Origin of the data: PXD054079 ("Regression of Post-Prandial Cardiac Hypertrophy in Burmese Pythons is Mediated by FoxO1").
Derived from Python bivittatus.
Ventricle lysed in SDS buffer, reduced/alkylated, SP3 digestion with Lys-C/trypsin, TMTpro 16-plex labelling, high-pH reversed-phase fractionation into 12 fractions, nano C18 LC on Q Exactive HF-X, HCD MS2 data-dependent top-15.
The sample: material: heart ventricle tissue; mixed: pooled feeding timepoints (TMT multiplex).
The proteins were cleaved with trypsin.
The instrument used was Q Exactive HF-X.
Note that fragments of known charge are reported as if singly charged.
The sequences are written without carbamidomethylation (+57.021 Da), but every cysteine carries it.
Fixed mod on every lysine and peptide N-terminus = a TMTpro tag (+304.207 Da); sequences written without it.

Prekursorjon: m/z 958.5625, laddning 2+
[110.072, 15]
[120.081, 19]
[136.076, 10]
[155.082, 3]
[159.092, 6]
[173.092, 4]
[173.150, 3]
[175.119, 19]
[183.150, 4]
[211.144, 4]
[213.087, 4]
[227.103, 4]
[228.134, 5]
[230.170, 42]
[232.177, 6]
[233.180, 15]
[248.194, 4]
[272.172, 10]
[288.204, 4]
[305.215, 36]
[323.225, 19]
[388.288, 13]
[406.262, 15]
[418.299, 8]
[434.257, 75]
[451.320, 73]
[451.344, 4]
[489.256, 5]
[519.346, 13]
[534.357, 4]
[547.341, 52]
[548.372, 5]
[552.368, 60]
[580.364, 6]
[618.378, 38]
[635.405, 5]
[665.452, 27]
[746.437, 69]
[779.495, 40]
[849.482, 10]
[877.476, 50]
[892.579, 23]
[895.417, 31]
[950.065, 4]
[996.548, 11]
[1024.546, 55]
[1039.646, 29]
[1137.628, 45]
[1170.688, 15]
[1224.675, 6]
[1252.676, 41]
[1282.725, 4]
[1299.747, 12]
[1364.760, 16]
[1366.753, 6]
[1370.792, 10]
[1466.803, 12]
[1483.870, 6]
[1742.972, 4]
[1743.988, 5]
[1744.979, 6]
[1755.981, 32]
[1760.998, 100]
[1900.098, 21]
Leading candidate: EIAQMFLNITK
Match confidence: firm
PTMs: only the fixed ones
Molecular formula: C75[13C]14H148N16[15N]4O23S
Calculated monoisotopic mass: 1915.1098 Da
Mass error: +0.3 ppm
Backbone bonds with an ion: 10 of 10
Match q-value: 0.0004
Source protein: DNA topoisomerase (TOP3B, A0A9F2KVH8)
Neutral mass: 1915.110 Da
Peak labels:
451.320 y_1
552.368 y_2
665.452 y_3
779.495 y_4
892.579 y_5
1039.646 y_6
1170.688 y_7
434.257 b_1
547.341 b_2
618.378 b_3
746.437 b_4
877.476 b_5
1024.546 b_6
1137.628 b_7
1364.760 b_9
534.357 y_2-H2O
406.262 a_1
519.346 a_2
849.482 a_5
996.548 a_6
228.134 internal LN
120.081 imm F
305.215 whole tag